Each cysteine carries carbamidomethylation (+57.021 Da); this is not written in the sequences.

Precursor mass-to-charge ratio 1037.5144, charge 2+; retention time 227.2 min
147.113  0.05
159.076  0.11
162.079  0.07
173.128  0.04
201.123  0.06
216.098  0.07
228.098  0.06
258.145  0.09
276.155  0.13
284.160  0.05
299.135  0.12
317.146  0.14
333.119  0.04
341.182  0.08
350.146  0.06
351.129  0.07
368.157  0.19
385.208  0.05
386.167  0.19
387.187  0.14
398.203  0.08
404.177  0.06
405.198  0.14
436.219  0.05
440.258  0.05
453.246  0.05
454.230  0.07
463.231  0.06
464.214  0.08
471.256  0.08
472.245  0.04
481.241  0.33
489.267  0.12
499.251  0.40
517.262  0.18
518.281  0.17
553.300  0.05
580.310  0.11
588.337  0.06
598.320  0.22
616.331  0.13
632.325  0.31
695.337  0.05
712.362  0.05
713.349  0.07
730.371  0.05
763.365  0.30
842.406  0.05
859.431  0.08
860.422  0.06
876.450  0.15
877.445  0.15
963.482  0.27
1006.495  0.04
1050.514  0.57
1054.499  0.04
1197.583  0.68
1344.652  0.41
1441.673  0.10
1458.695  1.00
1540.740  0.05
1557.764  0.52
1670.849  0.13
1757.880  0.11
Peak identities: {"147.113": "y1 +K", "276.155": "y2 +E", "405.198": "y3 +E", "518.281": "y4 +L", "632.325": "y5 +N", "763.365": "y6 +M", "876.450": "y7 +L", "963.482": "y8 +S", "1050.514": "y9 +S", "1197.583": "y10 +F", "1344.652": "y11 +F", "1458.695": "y12 +N", "1557.764": "y13 +V", "1670.849": "y14 +L", "1757.880": "y15 +S", "159.076": "b2 +SA", "216.098": "b3 +G", "317.146": "b4 +T", "404.177": "b5 +S", "517.262": "b6 +L", "616.331": "b7 +V", "730.371": "b8 +N", "877.445": "b9 +F", "258.145": "y2-18", "387.187": "y3-18", "1441.673": "y12-17", "1540.740": "y13-17", "299.135": "b4-18", "386.167": "b5-18", "499.251": "b6-18", "598.320": "b7-18", "712.362": "b8-18", "713.349": "b8-17", "859.431": "b9-18", "860.422": "b9-17", "1006.495": "b10-18", "489.267": "a6", "588.337": "a7", "173.128": "internal SL-28", "201.123": "internal SL"}
Top hit: SAGTSLVNFFSSLMNLEEK (prob. 0.99)
PTMs: none; Elemental formula: C91H144N22O31S; Theoretical neutral mass: 2073.0089 Da; Bond coverage: 17 of 18; Source protein: Apolipoprotein A-II (Apoa2, P09813); Position in protein: 78-96; Taxon: Mus musculus

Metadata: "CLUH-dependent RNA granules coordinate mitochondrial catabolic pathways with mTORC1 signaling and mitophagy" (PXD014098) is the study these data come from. The material is from Mus musculus. The sample: material: primary hepatocytes; genotype: liver-specific Cluh knockout. For digestion, trypsin was used. Spectra were recorded on Q Exactive using HCD fragmentation.